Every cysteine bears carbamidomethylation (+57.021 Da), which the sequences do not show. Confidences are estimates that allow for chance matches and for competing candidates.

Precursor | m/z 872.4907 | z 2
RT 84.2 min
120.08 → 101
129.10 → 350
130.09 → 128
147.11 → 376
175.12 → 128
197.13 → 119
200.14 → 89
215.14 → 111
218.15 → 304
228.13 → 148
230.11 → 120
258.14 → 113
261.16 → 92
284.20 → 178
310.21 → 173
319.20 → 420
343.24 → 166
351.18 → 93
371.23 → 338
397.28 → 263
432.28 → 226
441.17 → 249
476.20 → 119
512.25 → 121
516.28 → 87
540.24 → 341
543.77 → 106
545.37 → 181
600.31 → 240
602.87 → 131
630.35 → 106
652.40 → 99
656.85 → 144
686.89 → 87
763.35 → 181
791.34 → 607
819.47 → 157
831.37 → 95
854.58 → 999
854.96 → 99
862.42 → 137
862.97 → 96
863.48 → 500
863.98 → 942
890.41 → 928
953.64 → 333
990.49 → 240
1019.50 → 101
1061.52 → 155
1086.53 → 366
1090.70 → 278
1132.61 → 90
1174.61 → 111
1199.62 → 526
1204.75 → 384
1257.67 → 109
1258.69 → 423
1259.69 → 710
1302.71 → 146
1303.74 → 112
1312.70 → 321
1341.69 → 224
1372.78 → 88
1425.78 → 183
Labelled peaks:
* 147.11 = y1
* 218.15 = y2
* 319.20 = y3
* 432.28 = y4
* 545.37 = y5
* 953.64 = y9
* 1090.70 = y10
* 1204.75 = y11
* 602.87 = y11^2
* 441.17 = b4
* 540.24 = b5
* 791.34 = b7
* 890.41 = b8
* 1086.53 = b10
* 543.77 = b10^2
* 1199.62 = b11
* 600.31 = b11^2
* 1312.70 = b12
* 656.85 = b12^2
* 1425.78 = b13
* 129.10 = y1-H2O
* 130.09 = y1-NH3
* 200.14 = y2-H2O
* 512.25 = a5
* 763.35 = a7
* 862.42 = a8
* 863.48 = prec-H2O^2
* 863.98 = prec-NH3^2
* 197.13 = int(VP)
* 215.14 = int(LT)
* 310.21 = int(PVI)
* 351.18 = int(VNH)
Plausible peptides:
#1 [Gln->pyro-Glu]-QNTNVNHVPVILLTAK | near certain
Modifications: cyclisation to pyroglutamate on the N-terminus
Elemental formula: C78H130N22O23
Explained intensity: 61%
Backbone bonds with an ion: 11 of 15
Precursor neutral mass: 1742.967 Da
Order not shown by the fragments: Q1-N4, P9-V10

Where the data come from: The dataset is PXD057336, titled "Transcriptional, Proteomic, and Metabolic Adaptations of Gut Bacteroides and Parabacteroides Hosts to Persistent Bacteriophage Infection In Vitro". Pellets and lyophilized supernatants were lysed in SDS/TEAB, reduced with DTT, alkylated with IAA and trypsin-digested on S-Trap columns. 1D nanoLC-MS/MS ran on a 75 cm C18 column with a 140 min gradient on an Orbitrap Exploris 480, top-15 DDA. Proteins were cut into peptides with trypsin. Note that the data were acquired on Orbitrap Exploris 480 with HCD fragmentation.